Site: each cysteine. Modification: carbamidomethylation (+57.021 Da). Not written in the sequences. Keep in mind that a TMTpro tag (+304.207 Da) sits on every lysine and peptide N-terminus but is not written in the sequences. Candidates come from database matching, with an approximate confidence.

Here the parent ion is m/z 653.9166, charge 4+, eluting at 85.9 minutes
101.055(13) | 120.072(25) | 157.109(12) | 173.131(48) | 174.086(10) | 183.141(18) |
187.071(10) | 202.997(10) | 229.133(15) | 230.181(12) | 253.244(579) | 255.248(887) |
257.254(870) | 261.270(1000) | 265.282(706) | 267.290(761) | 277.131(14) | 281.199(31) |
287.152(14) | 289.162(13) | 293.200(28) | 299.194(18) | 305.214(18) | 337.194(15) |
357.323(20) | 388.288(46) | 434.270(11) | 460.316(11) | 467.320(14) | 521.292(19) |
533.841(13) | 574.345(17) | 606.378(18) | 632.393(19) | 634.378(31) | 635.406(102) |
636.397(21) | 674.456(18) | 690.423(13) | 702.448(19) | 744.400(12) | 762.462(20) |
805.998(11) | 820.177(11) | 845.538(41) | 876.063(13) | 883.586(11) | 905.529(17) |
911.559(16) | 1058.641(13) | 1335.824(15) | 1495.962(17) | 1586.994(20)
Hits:
* ESLKPATKPLPSK (prob. 90%)
PTMs: only the fixed ones
Mass error: -1.8 ppm
Neutral mass: 2611.637 Da
Order taken from the database: E1-S2, P5-T7, P9-L10, P11-K13
Matched peaks: 635.406 = y3; 845.538 = y5; 521.292 = b2; 634.378 = b3; 533.841 = b4^2+; 1335.824 = b7; 876.063 = b8-NH3^2+; 606.378 = a3; 305.214 = whole tag

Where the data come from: Source species: Cricetulus griseus. Experimental condition: run type: fraction series; strain: CHO-K1 GS; material: cells; extract: tryptic peptides, high pH reversed-phase fraction; fraction: fraction 4. The peptides come from proteins digested with trypsin. The spectra were recorded on timsTOF Pro.